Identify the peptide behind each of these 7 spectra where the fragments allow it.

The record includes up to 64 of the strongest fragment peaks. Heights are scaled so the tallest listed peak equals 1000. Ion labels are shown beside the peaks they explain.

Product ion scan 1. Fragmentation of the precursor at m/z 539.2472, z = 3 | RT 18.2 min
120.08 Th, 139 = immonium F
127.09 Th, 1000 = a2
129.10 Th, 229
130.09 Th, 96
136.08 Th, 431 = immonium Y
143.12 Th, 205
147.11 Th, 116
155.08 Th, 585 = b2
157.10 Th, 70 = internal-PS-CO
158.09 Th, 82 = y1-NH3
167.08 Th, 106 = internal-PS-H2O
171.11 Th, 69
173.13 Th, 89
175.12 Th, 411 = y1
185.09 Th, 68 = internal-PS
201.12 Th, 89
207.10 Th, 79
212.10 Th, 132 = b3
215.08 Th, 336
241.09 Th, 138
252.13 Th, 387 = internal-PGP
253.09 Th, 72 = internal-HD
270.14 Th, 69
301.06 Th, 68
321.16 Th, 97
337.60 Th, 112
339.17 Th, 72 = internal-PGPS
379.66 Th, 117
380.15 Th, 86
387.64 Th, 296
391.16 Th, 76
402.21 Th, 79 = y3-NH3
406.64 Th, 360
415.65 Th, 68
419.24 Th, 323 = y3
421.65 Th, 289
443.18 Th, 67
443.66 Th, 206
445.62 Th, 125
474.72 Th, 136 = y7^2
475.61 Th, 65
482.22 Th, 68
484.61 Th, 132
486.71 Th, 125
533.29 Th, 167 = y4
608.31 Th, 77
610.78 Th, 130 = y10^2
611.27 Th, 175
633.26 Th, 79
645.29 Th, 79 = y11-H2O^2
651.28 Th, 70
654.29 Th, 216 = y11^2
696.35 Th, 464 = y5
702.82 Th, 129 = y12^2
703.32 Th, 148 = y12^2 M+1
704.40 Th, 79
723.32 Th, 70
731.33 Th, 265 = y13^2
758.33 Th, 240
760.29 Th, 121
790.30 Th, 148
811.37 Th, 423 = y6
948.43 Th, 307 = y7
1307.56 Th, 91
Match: GPGPSGSQHDYNPFR (near certain)
PTMs: none | Formula: C70H98N22O23 | Cleavages seen: 10 of 14 | From protein: SCF-associated factor 1 (SAF1, P38352) | Protein's organism: Saccharomyces cerevisiae

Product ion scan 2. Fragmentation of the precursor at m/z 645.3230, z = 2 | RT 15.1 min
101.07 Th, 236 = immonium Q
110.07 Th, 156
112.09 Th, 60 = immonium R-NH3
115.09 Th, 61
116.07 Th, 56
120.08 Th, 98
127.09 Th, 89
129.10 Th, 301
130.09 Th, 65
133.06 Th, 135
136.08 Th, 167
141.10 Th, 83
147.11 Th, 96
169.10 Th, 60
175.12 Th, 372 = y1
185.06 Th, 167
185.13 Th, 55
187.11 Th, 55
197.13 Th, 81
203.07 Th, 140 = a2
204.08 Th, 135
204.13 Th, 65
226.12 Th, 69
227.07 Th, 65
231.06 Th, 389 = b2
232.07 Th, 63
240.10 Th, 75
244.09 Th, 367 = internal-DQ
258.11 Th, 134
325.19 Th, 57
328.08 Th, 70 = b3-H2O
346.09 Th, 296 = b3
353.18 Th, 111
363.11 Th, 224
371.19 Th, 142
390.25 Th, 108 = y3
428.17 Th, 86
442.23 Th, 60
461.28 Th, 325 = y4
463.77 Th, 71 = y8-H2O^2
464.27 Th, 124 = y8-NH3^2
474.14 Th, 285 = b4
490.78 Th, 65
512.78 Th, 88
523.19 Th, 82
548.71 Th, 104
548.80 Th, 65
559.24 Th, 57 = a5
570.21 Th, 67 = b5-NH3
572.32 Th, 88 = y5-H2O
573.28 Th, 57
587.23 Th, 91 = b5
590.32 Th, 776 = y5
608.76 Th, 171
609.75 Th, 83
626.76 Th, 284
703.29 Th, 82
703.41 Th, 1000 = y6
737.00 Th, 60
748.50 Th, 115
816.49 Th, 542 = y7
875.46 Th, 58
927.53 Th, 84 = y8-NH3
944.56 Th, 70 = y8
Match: DDDQLIEASKR (near certain)
PTMs: none | Formula: C52H88N16O22 | Cleavages seen: 8 of 10 | From protein: Aromatic amino acid aminotransferase 2 (ARO9, P38840) | Protein's organism: Saccharomyces cerevisiae

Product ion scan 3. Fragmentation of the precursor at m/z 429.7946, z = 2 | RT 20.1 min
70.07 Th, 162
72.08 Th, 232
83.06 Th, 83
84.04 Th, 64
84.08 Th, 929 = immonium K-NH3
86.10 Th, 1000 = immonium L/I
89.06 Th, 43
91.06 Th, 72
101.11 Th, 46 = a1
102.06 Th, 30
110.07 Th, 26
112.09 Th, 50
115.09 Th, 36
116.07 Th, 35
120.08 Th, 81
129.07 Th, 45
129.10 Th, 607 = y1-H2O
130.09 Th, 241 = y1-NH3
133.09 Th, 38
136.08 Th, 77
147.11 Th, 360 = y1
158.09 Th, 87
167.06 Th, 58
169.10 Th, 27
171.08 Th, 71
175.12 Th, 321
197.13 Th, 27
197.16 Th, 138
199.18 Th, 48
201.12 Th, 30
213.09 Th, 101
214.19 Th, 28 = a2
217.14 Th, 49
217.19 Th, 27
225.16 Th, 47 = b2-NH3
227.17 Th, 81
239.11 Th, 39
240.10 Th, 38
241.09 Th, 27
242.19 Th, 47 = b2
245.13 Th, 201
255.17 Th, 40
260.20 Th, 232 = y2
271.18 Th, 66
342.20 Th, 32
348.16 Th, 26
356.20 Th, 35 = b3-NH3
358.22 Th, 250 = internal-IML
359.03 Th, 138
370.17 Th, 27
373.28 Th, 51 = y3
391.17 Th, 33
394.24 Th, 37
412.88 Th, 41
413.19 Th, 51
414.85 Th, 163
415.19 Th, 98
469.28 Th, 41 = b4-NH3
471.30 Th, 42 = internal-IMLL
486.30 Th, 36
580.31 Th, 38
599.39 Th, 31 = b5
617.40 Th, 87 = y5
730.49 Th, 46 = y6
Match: KIMLLIK (very likely)
PTMs: none | Formula: C41H79N9O8S | Cleavages seen: 5 of 6

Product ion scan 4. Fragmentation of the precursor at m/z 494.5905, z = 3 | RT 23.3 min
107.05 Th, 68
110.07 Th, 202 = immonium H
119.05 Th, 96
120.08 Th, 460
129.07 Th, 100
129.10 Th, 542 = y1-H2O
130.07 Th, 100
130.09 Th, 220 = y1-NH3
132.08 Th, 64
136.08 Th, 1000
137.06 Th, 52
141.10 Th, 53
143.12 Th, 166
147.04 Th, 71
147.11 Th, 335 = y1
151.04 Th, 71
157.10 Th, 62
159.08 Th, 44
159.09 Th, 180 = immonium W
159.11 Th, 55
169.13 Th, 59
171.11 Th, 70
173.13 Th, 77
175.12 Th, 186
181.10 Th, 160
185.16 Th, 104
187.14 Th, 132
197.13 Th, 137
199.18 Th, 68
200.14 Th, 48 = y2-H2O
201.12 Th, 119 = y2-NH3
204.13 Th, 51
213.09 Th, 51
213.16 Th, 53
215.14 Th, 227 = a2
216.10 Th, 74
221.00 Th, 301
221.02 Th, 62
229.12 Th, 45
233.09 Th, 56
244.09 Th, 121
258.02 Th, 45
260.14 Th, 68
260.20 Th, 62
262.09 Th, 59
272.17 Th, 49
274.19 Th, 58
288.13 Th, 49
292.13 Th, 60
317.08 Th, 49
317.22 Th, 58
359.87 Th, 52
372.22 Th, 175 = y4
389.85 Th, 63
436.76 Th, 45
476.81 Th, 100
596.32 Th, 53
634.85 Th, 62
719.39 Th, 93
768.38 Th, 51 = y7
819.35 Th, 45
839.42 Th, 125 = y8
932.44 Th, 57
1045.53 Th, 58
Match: EILTWAVC[+57.0215]HPGAK (very likely)
PTMs: carbamidomethylation on C8 | Formula: C67H104N18O18S | Cleavages seen: 4 of 12 | From protein: Phosphatidylglycerol phospholipase C (PGC1, Q08959) | Protein's organism: Saccharomyces cerevisiae

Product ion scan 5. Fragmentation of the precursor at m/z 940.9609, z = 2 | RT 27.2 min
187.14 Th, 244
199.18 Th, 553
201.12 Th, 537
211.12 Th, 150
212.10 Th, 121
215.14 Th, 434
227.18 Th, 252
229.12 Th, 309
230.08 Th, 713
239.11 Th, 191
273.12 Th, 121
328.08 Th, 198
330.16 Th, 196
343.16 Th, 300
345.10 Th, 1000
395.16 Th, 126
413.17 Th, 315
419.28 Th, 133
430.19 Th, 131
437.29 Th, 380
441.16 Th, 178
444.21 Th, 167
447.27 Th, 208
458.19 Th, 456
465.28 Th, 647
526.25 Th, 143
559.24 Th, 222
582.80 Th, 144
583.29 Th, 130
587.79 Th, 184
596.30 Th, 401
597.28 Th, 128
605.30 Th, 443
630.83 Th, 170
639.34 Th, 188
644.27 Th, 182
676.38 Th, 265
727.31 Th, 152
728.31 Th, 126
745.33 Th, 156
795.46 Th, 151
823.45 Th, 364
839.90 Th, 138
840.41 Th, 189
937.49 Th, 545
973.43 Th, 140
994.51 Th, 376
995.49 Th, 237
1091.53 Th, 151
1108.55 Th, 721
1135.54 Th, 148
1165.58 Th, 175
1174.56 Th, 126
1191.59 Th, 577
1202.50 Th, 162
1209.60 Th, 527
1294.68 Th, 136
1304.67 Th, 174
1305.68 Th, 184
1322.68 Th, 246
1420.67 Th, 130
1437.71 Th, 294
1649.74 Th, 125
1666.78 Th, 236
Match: unknown

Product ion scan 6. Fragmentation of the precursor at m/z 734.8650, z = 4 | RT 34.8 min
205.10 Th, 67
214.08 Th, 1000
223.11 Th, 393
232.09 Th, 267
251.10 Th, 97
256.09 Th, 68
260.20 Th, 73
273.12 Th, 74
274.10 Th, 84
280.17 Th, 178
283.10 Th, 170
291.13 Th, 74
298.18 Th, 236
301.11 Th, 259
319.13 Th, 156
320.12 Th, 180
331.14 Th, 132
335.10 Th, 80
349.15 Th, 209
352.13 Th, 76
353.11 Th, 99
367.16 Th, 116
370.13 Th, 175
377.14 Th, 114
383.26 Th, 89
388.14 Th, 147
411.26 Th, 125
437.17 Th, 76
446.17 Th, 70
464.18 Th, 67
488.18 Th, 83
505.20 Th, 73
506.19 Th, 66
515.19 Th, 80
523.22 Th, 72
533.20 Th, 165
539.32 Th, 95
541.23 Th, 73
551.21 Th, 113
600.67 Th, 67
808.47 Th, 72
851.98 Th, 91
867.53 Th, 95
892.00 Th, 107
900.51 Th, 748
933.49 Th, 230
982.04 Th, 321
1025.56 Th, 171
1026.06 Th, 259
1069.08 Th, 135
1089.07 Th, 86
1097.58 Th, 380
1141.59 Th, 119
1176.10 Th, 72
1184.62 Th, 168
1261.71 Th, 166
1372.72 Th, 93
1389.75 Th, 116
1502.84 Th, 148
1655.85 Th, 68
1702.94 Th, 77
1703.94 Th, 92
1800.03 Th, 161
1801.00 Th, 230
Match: no confident match

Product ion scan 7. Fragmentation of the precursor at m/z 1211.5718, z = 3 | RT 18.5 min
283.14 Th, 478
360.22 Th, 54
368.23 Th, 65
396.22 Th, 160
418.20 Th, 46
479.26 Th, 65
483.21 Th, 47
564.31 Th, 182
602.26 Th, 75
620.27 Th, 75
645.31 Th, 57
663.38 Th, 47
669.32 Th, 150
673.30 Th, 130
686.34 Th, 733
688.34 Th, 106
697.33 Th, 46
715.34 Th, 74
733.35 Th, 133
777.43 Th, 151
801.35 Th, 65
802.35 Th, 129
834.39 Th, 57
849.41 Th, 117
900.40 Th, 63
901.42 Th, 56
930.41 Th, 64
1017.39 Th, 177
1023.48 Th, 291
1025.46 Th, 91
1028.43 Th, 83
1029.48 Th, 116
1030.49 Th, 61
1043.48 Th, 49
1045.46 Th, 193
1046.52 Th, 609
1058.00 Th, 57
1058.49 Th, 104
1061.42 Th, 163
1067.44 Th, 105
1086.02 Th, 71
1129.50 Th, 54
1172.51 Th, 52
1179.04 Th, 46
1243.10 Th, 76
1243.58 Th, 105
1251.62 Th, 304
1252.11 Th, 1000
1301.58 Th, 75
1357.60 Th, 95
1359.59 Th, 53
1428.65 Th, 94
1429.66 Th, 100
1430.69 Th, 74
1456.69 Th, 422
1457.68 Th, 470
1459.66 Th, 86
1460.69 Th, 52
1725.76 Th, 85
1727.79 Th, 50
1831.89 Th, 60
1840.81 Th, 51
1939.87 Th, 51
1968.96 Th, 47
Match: no peptide assigned

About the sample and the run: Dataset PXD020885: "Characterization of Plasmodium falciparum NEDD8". Sample organism: Saccharomyces cerevisiae. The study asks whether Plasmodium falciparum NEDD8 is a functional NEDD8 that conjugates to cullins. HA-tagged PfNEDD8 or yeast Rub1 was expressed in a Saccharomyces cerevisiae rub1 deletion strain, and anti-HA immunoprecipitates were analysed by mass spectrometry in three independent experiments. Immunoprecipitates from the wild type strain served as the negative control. Sample details: strain: BY4741; material: anti-HA immunoprecipitate of cell lysate; genotype: rub1 deletion expressing HA-tagged yeast Rub1; treatment: anti-HA immunoprecipitation; medium: YPD; extract: in-gel tryptic digest. Proteins were proteolysed with trypsin. The measurements used Q Exactive HF as the mass spectrometer and HCD for fragmentation.